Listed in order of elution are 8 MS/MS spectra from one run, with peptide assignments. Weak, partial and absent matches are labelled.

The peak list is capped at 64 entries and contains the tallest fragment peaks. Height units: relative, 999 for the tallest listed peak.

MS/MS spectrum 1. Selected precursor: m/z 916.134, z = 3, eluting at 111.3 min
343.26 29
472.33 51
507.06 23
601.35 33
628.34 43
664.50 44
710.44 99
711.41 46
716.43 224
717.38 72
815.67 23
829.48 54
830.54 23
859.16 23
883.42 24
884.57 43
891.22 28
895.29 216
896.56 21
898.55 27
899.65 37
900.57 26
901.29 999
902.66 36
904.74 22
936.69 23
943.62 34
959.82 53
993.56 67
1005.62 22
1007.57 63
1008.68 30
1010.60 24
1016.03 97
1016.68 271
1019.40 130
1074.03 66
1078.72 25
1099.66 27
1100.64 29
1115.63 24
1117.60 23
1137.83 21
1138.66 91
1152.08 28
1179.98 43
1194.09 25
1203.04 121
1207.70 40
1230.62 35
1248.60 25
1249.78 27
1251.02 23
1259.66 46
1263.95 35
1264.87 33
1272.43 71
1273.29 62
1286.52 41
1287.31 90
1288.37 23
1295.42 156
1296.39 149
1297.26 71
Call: [+229.1629]-LEEDINSSMTNSTAASRPPVT[+27.9949]LR
Posterior probability: 0.65
Also possible: [+229.1629]-LEEDINSSMTNSTAAS[+27.9949]RPPVTLR (confidence 0.10); [+229.1629]-LEEDINSSMT[+27.9949]NSTAASRPPVTLR (confidence 0.05)
Too few site-determining ions to place the modification firmly.
Fragment assignments for the leading candidate:
343.26 29 b1+
472.33 51 b2+
507.06 23 unknown
601.35 33 b3+
628.34 43 unknown
664.50 44 unknown
710.44 99 y6+
711.41 46 y6+ iso1
716.43 224 b4+
717.38 72 b4+ iso1
815.67 23 y15++
829.48 54 b5+
830.54 23 b5+ iso1
859.16 23 y16++
883.42 24 unknown
884.57 43 unknown
891.22 28 unknown
895.29 216 unknown
896.56 21 unknown
898.55 27 unknown
899.65 37 unknown
900.57 26 unknown
901.29 999 unknown
902.66 36 y17++
904.74 22 unknown
936.69 23 unknown
943.62 34 b6+
959.82 53 unknown
993.56 67 unknown
1005.62 22 unknown
1007.57 63 unknown
1008.68 30 unknown
1010.60 24 unknown
1016.03 97 y19++
1016.68 271 unknown
1019.40 130 b17++
1074.03 66 unknown
1078.72 25 unknown
1099.66 27 b8-H2O+
1100.64 29 unknown
1115.63 24 unknown
1117.60 23 b8+
1137.83 21 unknown
1138.66 91 unknown
1152.08 28 unknown
1179.98 43 unknown
1194.09 25 unknown
1203.04 121 y22++
1207.70 40 unknown
1230.62 35 unknown
1248.60 25 b9+
1249.78 27 unknown
1251.02 23 unknown
1259.66 46 unknown
1263.95 35 unknown
1264.87 33 unknown
1272.43 71 unknown
1273.29 62 unknown
1286.52 41 unknown
1287.31 90 unknown
1288.37 23 unknown
1295.42 156 unknown
1296.39 149 unknown
1297.26 71 unknown

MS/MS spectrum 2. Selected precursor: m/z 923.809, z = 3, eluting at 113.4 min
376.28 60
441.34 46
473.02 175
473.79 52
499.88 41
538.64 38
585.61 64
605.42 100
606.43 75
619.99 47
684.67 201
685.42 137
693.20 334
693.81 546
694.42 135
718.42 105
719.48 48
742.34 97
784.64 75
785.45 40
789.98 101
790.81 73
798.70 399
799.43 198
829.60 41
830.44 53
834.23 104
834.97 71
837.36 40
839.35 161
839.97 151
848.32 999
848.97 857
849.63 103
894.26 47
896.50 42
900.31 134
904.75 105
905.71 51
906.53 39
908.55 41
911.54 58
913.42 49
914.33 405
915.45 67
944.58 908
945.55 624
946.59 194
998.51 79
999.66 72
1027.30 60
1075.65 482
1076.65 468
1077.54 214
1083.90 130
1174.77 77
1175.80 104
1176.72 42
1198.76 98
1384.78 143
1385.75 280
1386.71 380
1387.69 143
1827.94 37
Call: [+229.1629]-SLHTNTN[+0.9840]GNSEPLVMPEINDK[+229.1629]
Posterior probability: 0.80
Also possible: [+229.1629]-SLHTN[+0.9840]TNGNSEPLVMPEINDK[+229.1629] (confidence 0.15)
Too few site-determining ions to place the modification firmly.
Organism: Homo sapiens
Fragment assignments for the leading candidate:
376.28 60 y1+
441.34 46 unknown
473.02 175 y6++
473.79 52 unknown
499.88 41 b7++
538.64 38 y7++
585.61 64 b9++
605.42 100 y3+
606.43 75 unknown
619.99 47 b10-H2O++
684.67 201 unknown
685.42 137 unknown
693.20 334 y10++
693.81 546 b11++
694.42 135 unknown
718.42 105 y4+
719.48 48 y4+ iso1
742.34 97 b12++
784.64 75 unknown
785.45 40 unknown
789.98 101 unknown
790.81 73 unknown
798.70 399 b13++
799.43 198 unknown
829.60 41 y5-H2O+
830.44 53 y5-NH3+
834.23 104 unknown
834.97 71 unknown
837.36 40 unknown
839.35 161 b14-H2O++ or b14-NH3++
839.97 151 unknown
848.32 999 b14++
848.97 857 y13-H2O++
849.63 103 unknown
894.26 47 unknown
896.50 42 unknown
900.31 134 unknown
904.75 105 b15-H2O++
905.71 51 unknown
906.53 39 unknown
908.55 41 unknown
911.54 58 unknown
913.42 49 b15++
914.33 405 unknown
915.45 67 unknown
944.58 908 y6+
945.55 624 y6+ iso1
946.59 194 unknown
998.51 79 b7+
999.66 72 unknown
1027.30 60 unknown
1075.65 482 y7+
1076.65 468 unknown
1077.54 214 unknown
1083.90 130 unknown
1174.77 77 y8+
1175.80 104 unknown
1176.72 42 unknown
1198.76 98 unknown
1384.78 143 y10+
1385.75 280 b11+
1386.71 380 unknown
1387.69 143 unknown
1827.94 37 unknown

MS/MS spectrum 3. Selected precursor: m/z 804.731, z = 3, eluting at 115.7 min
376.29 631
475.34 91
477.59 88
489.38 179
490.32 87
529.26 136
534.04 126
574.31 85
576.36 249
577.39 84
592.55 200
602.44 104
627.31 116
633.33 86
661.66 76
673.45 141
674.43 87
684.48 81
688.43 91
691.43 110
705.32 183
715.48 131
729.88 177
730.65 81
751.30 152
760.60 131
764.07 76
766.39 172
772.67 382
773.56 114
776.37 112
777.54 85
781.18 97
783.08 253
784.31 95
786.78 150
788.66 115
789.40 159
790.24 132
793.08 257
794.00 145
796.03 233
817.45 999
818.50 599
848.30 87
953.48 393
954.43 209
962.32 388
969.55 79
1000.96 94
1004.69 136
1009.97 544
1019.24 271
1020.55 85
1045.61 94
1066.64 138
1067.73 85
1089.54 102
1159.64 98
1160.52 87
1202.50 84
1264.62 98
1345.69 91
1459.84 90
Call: [+229.1629]-ESELEPMNGEIM[+15.9949]DDSLK[+229.1629] as its M+1 isotope
Posterior probability: 0.98
Modified residues: a TMT 6/10/11-plex tag on the N-terminus, oxidation on M12 and a TMT 6/10/11-plex tag on K17
Molecular formula: C95[13C]8H169N21[15N]2O38S2
Calculated mass: 2410.1649 Da
Cleavages seen: 10 of 16
Organism: Homo sapiens
Fragment assignments:
376.29 631 y1+
475.34 91 unknown
477.59 88 unknown
489.38 179 y2+
490.32 87 unknown
529.26 136 unknown
534.04 126 y7++
574.31 85 unknown
576.36 249 y3+
577.39 84 y3+ iso1
592.55 200 unknown
602.44 104 unknown
627.31 116 y9++
633.33 86 unknown
661.66 76 unknown
673.45 141 b10++ or y4-H2O+
674.43 87 unknown
684.48 81 unknown
688.43 91 b4+
691.43 110 y4+
705.32 183 unknown
715.48 131 unknown
729.88 177 b11++
730.65 81 unknown
751.30 152 unknown
760.60 131 unknown
764.07 76 unknown
766.39 172 unknown
772.67 382 unknown
773.56 114 unknown
776.37 112 unknown
777.54 85 unknown
781.18 97 unknown
783.08 253 unknown
784.31 95 unknown
786.78 150 unknown
788.66 115 unknown
789.40 159 unknown
790.24 132 unknown
793.08 257 unknown
794.00 145 unknown
796.03 233 unknown
817.45 999 b5+
818.50 599 b5+ iso1
848.30 87 unknown
953.48 393 y6+
954.43 209 y6+ iso1
962.32 388 b15++
969.55 79 unknown
1000.96 94 unknown
1004.69 136 unknown
1009.97 544 unknown
1019.24 271 unknown
1020.55 85 unknown
1045.61 94 b7+
1066.64 138 y7+
1067.73 85 y7+ iso1
1089.54 102 unknown
1159.64 98 b8+
1160.52 87 b8+ iso1
1202.50 84 unknown
1264.62 98 unknown
1345.69 91 b10+
1459.84 90 unknown

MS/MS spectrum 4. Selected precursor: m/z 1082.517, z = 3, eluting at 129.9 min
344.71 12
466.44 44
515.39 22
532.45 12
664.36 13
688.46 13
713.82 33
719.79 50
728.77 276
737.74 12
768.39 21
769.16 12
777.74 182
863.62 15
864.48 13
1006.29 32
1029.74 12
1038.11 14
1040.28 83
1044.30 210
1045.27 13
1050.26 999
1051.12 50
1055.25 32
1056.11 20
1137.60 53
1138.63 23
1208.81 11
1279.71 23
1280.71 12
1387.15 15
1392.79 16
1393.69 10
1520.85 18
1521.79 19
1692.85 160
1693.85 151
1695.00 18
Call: [+229.1629]-GTEFAESADAALQGDPALQDAGDS[+79.9663]SRK[+229.1629]
Posterior probability: 0.50
Also possible: [+229.1629]-GTEFAESADAALQGDPALQDAGDSS[+79.9663]RK[+229.1629] (confidence 0.40)
Too few site-determining ions to place the modification firmly.
Organism: Homo sapiens
Fragment assignments for the leading candidate:
344.71 12 unknown
466.44 44 y7-H3PO4++
515.39 22 unknown
532.45 12 y2+
664.36 13 unknown
688.46 13 y4-H3PO4+
713.82 33 unknown
719.79 50 unknown
728.77 276 y12-H3PO4++ or y11++
737.74 12 unknown
768.39 21 y4-H2O+
769.16 12 unknown
777.74 182 y12++
863.62 15 unknown
864.48 13 unknown
1006.29 32 y18-H3PO4++
1029.74 12 unknown
1038.11 14 unknown
1040.28 83 unknown
1044.30 210 unknown
1045.27 13 unknown
1050.26 999 precursor-H3PO4+++
1051.12 50 unknown
1055.25 32 y18++
1056.11 20 unknown
1137.60 53 b9+
1138.63 23 b9+ iso1
1208.81 11 unknown
1279.71 23 b11+
1280.71 12 b11+ iso1
1387.15 15 unknown
1392.79 16 b12+
1393.69 10 b12+ iso1
1520.85 18 b13+
1521.79 19 b13+ iso1
1692.85 160 b15+
1693.85 151 b15+ iso1
1695.00 18 unknown

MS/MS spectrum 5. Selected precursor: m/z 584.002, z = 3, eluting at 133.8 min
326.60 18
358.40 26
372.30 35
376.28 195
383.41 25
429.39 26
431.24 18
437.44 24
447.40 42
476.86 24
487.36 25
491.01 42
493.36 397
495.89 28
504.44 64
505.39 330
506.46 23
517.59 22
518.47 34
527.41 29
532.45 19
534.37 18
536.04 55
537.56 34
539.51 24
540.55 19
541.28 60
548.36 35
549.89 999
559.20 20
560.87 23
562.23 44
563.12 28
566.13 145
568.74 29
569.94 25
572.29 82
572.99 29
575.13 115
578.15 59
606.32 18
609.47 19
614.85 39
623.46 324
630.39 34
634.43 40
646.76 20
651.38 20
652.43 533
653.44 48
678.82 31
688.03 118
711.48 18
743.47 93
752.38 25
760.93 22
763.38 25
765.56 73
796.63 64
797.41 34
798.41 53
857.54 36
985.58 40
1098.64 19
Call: [+229.1629]-SNQALNQLFEK[+229.1629]
Posterior probability: 0.99
Modified residues: a TMT 6/10/11-plex tag on the N-terminus and a TMT 6/10/11-plex tag on K11
Molecular formula: C72[13C]8H130N18[15N]2O23
Calculated mass: 1748.9827 Da
Cleavages seen: 7 of 10
Organism: Homo sapiens
Peptide ends: one end was not made by the enzyme
Fragment assignments:
326.60 18 unknown
358.40 26 unknown
372.30 35 b5++
376.28 195 y1+
383.41 25 unknown
429.39 26 b6++
431.24 18 unknown
437.44 24 unknown
447.40 42 y5++
476.86 24 unknown
487.36 25 y2-H2O+
491.01 42 unknown
493.36 397 b7++
495.89 28 unknown
504.44 64 y6++
505.39 330 y2+
506.46 23 y2+ iso1
517.59 22 unknown
518.47 34 unknown
527.41 29 unknown
532.45 19 unknown
534.37 18 unknown
536.04 55 unknown
537.56 34 unknown
539.51 24 unknown
540.55 19 unknown
541.28 60 unknown
548.36 35 unknown
549.89 999 b8++
559.20 20 unknown
560.87 23 y7++
562.23 44 unknown
563.12 28 unknown
566.13 145 unknown
568.74 29 unknown
569.94 25 unknown
572.29 82 unknown
572.99 29 unknown
575.13 115 unknown
578.15 59 unknown
606.32 18 unknown
609.47 19 unknown
614.85 39 unknown
623.46 324 b9++
630.39 34 b4+
634.43 40 y3-H2O+
646.76 20 unknown
651.38 20 unknown
652.43 533 y3+
653.44 48 y3+ iso1
678.82 31 unknown
688.03 118 b10++
711.48 18 unknown
743.47 93 b5+
752.38 25 unknown
760.93 22 unknown
763.38 25 unknown
765.56 73 y4+
796.63 64 unknown
797.41 34 unknown
798.41 53 unknown
857.54 36 b6+
985.58 40 b7+
1098.64 19 b8+

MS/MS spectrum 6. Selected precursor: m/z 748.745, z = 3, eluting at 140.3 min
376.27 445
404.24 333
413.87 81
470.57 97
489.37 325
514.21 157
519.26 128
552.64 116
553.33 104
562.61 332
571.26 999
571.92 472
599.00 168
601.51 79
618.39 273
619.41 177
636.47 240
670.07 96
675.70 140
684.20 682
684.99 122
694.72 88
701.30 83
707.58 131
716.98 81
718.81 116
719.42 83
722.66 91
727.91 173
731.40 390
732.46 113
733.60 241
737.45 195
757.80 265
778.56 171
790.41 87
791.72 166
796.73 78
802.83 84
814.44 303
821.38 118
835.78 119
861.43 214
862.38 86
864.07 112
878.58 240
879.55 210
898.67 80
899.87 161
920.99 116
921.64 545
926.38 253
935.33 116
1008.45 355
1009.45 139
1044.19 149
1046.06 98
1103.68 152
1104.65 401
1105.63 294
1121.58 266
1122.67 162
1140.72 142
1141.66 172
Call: [+229.1629]-RPTELLSNPQ[+0.9840]FIVDGATR
Posterior probability: 0.60
Also possible: [+229.1629]-RPTELLSN[+0.9840]PQFIVDGATR (confidence 0.35)
Too few site-determining ions to place the modification firmly.
Organism: Homo sapiens
Fragment assignments for the leading candidate:
376.27 445 unknown
404.24 333 y4+
413.87 81 b5++
470.57 97 b6++
489.37 325 unknown
514.21 157 unknown
519.26 128 y5+
552.64 116 unknown
553.33 104 unknown
562.61 332 unknown
571.26 999 b8++
571.92 472 unknown
599.00 168 unknown
601.51 79 unknown
618.39 273 y6+
619.41 177 unknown
636.47 240 unknown
670.07 96 unknown
675.70 140 unknown
684.20 682 b10++
684.99 122 unknown
694.72 88 unknown
701.30 83 unknown
707.58 131 unknown
716.98 81 unknown
718.81 116 unknown
719.42 83 unknown
722.66 91 unknown
727.91 173 unknown
731.40 390 y7+
732.46 113 y7+ iso1
733.60 241 unknown
737.45 195 unknown
757.80 265 unknown
778.56 171 unknown
790.41 87 unknown
791.72 166 unknown
796.73 78 unknown
802.83 84 unknown
814.44 303 b12++
821.38 118 unknown
835.78 119 unknown
861.43 214 unknown
862.38 86 unknown
864.07 112 unknown
878.58 240 y8+
879.55 210 unknown
898.67 80 unknown
899.87 161 unknown
920.99 116 b14++ or y17-H2O++
921.64 545 unknown
926.38 253 unknown
935.33 116 unknown
1008.45 355 unknown
1009.45 139 unknown
1044.19 149 unknown
1046.06 98 unknown
1103.68 152 unknown
1104.65 401 y10+
1105.63 294 y10+ iso1
1121.58 266 unknown
1122.67 162 unknown
1140.72 142 b8+
1141.66 172 unknown

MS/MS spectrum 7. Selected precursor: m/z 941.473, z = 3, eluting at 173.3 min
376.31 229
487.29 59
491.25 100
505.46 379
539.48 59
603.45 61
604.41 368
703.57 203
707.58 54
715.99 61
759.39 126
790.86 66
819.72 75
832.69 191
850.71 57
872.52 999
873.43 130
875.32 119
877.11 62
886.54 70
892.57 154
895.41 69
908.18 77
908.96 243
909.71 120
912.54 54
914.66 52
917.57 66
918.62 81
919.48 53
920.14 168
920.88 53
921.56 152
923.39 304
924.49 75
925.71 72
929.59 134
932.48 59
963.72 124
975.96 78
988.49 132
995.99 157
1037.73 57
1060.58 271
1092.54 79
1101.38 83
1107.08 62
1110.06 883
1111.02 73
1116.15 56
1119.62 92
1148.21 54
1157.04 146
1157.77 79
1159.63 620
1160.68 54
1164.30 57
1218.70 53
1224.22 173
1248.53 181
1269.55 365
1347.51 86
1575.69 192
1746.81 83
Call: [+229.1629]-EQNSALPTSSQ[+0.9840]DEELMEVVEK[+229.1629]
Posterior probability: 0.90
Modified residues: a TMT 6/10/11-plex tag on the N-terminus, deamidation on Q11 and a TMT 6/10/11-plex tag on K21
Molecular formula: C113[13C]8H198N26[15N]2O46S
Calculated mass: 2821.3945 Da
Cleavages seen: 12 of 20
Organism: Homo sapiens
Fragment assignments:
376.31 229 y1+
487.29 59 unknown
491.25 100 unknown
505.46 379 y2+
539.48 59 unknown
603.45 61 y8++
604.41 368 y3+
703.57 203 y4+
707.58 54 unknown
715.99 61 unknown
759.39 126 b5+
790.86 66 unknown
819.72 75 unknown
832.69 191 y5+
850.71 57 unknown
872.52 999 b6+
873.43 130 b6+ iso1
875.32 119 unknown
877.11 62 y13++
886.54 70 unknown
892.57 154 unknown
895.41 69 unknown
908.18 77 unknown
908.96 243 unknown
909.71 120 unknown
912.54 54 unknown
914.66 52 unknown
917.57 66 unknown
918.62 81 y14-H2O++
919.48 53 unknown
920.14 168 unknown
920.88 53 unknown
921.56 152 b15-H2O++
923.39 304 unknown
924.49 75 unknown
925.71 72 unknown
929.59 134 unknown
932.48 59 unknown
963.72 124 y6+
975.96 78 y15++
988.49 132 unknown
995.99 157 b16++
1037.73 57 unknown
1060.58 271 b17++
1092.54 79 unknown
1101.38 83 b18-H2O++
1107.08 62 unknown
1110.06 883 b18++
1111.02 73 unknown
1116.15 56 unknown
1119.62 92 unknown
1148.21 54 unknown
1157.04 146 unknown
1157.77 79 b9+
1159.63 620 b19++
1160.68 54 unknown
1164.30 57 unknown
1218.70 53 unknown
1224.22 173 unknown
1248.53 181 unknown
1269.55 365 unknown
1347.51 86 unknown
1575.69 192 unknown
1746.81 83 b14+

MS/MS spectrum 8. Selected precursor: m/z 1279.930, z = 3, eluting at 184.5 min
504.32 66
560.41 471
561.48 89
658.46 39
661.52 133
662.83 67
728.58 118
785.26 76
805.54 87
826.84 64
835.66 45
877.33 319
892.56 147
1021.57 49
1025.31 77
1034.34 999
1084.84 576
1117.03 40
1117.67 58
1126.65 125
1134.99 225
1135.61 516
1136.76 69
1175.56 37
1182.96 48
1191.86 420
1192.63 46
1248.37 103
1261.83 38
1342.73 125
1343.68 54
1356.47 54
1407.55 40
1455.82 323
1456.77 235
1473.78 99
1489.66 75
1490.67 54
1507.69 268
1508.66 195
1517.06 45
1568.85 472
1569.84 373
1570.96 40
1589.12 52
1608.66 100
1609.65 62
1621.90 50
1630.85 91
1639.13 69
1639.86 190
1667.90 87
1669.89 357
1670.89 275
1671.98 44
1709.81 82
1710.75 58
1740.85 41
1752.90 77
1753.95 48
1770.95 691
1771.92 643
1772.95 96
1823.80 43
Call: [+229.1629]-C[+57.0215]NPGFSSFSEIITTPTETC[+57.0215]DDINEC[+57.0215]ATPSK[+229.1629] as its M+1 isotope
Posterior probability: 0.95
Modified residues: a TMT 6/10/11-plex tag on the N-terminus, carbamidomethylation on C1, carbamidomethylation on C19, carbamidomethylation on C25 and a TMT 6/10/11-plex tag on K30
Molecular formula: C156[13C]8H256N38[15N]2O59S3
Calculated mass: 3835.7633 Da
Cleavages seen: 14 of 29
Organism: Homo sapiens
Fragment assignments:
504.32 66 b2+
560.41 471 y3+
561.48 89 y3+ iso1
658.46 39 b4+
661.52 133 y4+
662.83 67 unknown
728.58 118 b11++
785.26 76 unknown
805.54 87 b5+
826.84 64 unknown
835.66 45 unknown
877.33 319 unknown
892.56 147 y6+
1021.57 49 y7+
1025.31 77 unknown
1034.34 999 y16++
1084.84 576 y17++
1117.03 40 unknown
1117.67 58 y8-H2O+
1126.65 125 b8+
1134.99 225 y18++
1135.61 516 y8+
1136.76 69 y8+ iso1
1175.56 37 unknown
1182.96 48 unknown
1191.86 420 y19++
1192.63 46 unknown
1248.37 103 y20++
1261.83 38 unknown
1342.73 125 b10+ or b22-H2O++
1343.68 54 unknown
1356.47 54 y22++
1407.55 40 unknown
1455.82 323 b11+
1456.77 235 b11+ iso1
1473.78 99 unknown
1489.66 75 unknown
1490.67 54 unknown
1507.69 268 y25-H2O++
1508.66 195 unknown
1517.06 45 y25++
1568.85 472 b12+
1569.84 373 b12+ iso1
1570.96 40 unknown
1589.12 52 unknown
1608.66 100 unknown
1609.65 62 unknown
1621.90 50 unknown
1630.85 91 unknown
1639.13 69 unknown
1639.86 190 unknown
1667.90 87 unknown
1669.89 357 b13+
1670.89 275 b13+ iso1
1671.98 44 unknown
1709.81 82 unknown
1710.75 58 unknown
1740.85 41 unknown
1752.90 77 b14-H2O+
1753.95 48 unknown
1770.95 691 b14+
1771.92 643 b14+ iso1
1772.95 96 unknown
1823.80 43 unknown

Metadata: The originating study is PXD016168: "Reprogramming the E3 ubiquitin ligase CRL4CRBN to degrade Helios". The sample analysed here came from Homo sapiens. Sample details: run type: fraction series; strain: Jurkat; material: cells; health: T-cell acute lymphoblastic leukemia cell line; time: 4 hours; tmt channels: vehicle (DMSO) x3, ALV1 1 µM, ALV2 1 µM; fraction: 14. Proteins were subjected to digestion with trypsin. Instrument = Orbitrap Fusion Lumos; fragmentation = CID. Expect fragment mass errors of up to 0.5 m/z.